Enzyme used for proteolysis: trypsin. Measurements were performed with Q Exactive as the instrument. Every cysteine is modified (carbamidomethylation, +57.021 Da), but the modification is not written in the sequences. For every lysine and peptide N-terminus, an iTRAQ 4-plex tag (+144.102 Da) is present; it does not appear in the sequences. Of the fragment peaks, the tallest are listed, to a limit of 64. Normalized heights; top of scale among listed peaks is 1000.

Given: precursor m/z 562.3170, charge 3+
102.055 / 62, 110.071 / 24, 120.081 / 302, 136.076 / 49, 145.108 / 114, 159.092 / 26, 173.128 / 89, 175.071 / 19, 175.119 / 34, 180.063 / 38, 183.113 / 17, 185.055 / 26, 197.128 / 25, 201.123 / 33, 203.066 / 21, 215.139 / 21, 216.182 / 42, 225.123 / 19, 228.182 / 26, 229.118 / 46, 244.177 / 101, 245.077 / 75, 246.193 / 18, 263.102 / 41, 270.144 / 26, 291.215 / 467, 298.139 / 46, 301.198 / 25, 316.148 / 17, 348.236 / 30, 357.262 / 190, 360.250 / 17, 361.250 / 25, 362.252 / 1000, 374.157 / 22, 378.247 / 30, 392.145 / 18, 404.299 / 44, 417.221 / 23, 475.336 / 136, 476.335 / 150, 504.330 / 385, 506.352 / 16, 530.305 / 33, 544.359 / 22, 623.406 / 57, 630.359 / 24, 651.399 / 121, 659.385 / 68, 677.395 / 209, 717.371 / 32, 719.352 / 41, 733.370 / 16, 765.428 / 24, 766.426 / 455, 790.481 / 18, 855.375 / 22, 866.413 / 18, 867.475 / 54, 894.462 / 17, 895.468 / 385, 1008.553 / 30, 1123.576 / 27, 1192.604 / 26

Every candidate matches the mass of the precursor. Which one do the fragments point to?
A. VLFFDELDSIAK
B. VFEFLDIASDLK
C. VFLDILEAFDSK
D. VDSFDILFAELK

A - VLFFDELDSIAK.

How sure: 99%
Explained peaks: 102.055 [imm. E] | 120.081 [imm. F] | 145.108 [whole tag] | 173.128 [internal SI-CO] | 175.071 [internal DS-CO] | 183.113 [internal SI-H2O] | 185.055 [internal DS-H2O] | 201.123 [internal SI] | 203.066 [internal DS] | 216.182 [a1] | 229.118 [internal LD] | 244.177 [b1] | 245.077 [internal DE] | 263.102 [internal FD] | 291.215 [y1] | 298.139 [internal LDS-H2O] | 316.148 [internal LDS] | 357.262 [b2] | 362.252 [y2] | 392.145 [internal FDE] | 475.336 [y3] | 476.335 [a3] | 504.330 [b3] | 544.359 [y4-H2O] | 623.406 [a4] | 651.399 [b4] | 659.385 [y5-H2O] | 677.395 [y5] | 766.426 [b5] | 790.481 [y6] | 867.475 [a6] | 895.468 [b6] | 1008.553 [b7] | 1123.576 [b8] | 1192.604 [b9-H2O]